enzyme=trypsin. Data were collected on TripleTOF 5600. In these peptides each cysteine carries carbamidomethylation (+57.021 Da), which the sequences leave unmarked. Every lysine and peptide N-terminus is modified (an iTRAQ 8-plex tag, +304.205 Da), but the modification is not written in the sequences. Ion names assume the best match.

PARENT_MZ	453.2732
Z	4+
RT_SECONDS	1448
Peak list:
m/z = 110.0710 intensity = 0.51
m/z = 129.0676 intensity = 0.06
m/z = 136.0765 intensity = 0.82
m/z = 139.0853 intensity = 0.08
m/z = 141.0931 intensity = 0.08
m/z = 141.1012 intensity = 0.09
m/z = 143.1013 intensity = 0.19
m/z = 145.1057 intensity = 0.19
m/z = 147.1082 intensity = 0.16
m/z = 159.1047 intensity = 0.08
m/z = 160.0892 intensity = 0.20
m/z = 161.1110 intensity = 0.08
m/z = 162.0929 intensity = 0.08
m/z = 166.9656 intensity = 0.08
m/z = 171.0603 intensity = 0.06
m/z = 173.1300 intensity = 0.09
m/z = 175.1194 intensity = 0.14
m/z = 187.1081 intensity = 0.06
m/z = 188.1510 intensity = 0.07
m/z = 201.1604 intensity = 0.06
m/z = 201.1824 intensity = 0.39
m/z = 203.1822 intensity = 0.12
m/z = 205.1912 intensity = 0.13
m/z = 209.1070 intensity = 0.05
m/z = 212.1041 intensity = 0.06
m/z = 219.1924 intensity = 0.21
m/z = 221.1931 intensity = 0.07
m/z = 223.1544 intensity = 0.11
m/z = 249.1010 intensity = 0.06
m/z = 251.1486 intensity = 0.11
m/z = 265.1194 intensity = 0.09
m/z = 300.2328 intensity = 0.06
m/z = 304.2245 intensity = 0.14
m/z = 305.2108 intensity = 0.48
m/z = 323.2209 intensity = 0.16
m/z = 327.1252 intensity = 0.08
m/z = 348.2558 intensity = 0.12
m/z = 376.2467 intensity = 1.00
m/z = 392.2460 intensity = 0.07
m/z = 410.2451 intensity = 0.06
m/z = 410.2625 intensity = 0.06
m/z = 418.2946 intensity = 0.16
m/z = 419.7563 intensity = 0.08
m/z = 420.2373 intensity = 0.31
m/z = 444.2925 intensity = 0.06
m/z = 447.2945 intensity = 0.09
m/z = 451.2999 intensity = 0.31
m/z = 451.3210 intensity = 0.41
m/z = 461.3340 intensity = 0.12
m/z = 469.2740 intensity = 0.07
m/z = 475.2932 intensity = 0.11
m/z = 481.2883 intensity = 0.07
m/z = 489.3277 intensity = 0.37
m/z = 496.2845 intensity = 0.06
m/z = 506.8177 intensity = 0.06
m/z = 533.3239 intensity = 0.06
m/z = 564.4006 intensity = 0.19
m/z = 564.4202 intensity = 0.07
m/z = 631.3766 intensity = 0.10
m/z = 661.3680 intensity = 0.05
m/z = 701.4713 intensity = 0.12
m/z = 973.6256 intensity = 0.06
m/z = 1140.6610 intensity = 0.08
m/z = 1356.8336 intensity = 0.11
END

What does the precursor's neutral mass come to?
By the relation M = (m/z − 1.00728) × 4, M is 1809.064 Da.

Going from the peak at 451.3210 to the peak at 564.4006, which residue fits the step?
The gap is 113.0796, which matches leucine or isoleucine (L/I), residue mass 113.0841.

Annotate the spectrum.
110.0710 = H immonium, 136.0765 = Y immonium, 223.1544 = internal LH-CO, 251.1486 = internal LH, 305.2108 = tag ion, 348.2558 = a1, 376.2467 = b1, 451.2999 = y5++, 451.3210 = y1, 461.3340 = a2, 489.3277 = b2, 506.8177 = y6-NH3++, 564.4006 = y2, 661.3680 = y8++, 701.4713 = y3, 1140.6610 = y7-H2O

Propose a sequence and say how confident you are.
ALYEQSLHIK [99%]

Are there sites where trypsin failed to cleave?
It has none.